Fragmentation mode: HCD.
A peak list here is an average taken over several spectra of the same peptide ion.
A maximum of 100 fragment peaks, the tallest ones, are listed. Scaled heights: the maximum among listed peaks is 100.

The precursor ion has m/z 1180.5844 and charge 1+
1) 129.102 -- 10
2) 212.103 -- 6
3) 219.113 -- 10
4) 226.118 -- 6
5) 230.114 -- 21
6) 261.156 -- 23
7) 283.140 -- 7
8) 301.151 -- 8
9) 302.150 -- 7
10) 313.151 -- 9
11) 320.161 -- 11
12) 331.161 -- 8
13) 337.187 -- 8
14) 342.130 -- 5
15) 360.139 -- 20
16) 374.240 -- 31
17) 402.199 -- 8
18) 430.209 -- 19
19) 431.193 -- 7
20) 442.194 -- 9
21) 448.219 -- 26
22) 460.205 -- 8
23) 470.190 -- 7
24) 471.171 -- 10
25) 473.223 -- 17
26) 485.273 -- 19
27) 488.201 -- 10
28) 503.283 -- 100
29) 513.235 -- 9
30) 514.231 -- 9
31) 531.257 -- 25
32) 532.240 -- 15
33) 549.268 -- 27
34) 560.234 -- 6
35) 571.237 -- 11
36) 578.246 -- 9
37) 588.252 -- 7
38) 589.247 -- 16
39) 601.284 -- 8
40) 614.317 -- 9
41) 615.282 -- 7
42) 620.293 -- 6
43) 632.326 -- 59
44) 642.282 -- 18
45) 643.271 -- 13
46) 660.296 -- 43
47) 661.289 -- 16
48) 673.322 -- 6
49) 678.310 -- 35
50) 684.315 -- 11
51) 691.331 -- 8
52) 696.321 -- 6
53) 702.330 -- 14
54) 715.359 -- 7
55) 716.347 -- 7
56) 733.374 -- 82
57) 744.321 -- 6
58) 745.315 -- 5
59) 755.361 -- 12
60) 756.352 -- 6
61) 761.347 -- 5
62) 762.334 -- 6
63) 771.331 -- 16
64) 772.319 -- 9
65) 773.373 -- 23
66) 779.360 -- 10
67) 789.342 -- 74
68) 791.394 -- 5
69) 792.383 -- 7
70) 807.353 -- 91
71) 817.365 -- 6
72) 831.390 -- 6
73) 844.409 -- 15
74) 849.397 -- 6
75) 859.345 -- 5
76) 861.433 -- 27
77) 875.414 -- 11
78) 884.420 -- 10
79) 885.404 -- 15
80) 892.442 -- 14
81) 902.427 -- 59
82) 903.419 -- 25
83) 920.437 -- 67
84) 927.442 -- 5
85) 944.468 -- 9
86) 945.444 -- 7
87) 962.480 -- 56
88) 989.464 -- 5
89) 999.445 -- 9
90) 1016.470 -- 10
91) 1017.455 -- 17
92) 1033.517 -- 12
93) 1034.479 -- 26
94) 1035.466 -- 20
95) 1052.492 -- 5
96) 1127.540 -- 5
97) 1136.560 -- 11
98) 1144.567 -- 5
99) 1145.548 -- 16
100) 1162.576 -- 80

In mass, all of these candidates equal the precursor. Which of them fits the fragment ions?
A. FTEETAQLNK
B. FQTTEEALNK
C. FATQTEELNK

The answer is C.

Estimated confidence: confident
Interpreted peaks:
y4+ 503.283
b7+ 807.353
y6+ 733.374
parent-H2O+ 1162.576
b7-H2O+ 789.342
b8+ 920.437
y5+ 632.326
b8-H2O+ 902.427
y8+ 962.480
b6-H2O+ 660.296
b6+ 678.310
y3+ 374.240
y7+ 861.433
b5+ 549.268
b9+ 1034.479
b4+ 448.219
b5-H2O+ 531.257
b8-NH3+ 903.419
y2+ 261.156
internal-TQ 230.114
internal-TEE 360.139
b9+ isotope 1035.466
y4-H2O+ 485.273
b9-NH3+ 1017.455
internal-TEEL 473.223
b6-NH3+ 661.289
y7-NH3+ 844.409
b5-NH3+ 532.240
a8+ 892.442
y9+ 1033.517
b3+ 320.161
internal-QTEE 488.201
b9-H2O+ 1016.470
a7+ 779.360
y1-H2O+ 129.102
b2+ 219.113
y5-H2O+ 614.317
internal-TQT-H2O 313.151
y8-H2O+ 944.468
internal-TQT 331.161
internal-ATQ 301.151
internal-ATQT 402.199
internal-TQTE 460.205
y6-NH3+ 716.347
y6-H2O+ 715.359
internal-ATQ-H2O 283.140
internal-TQ-H2O 212.103
internal-TEE-H2O 342.130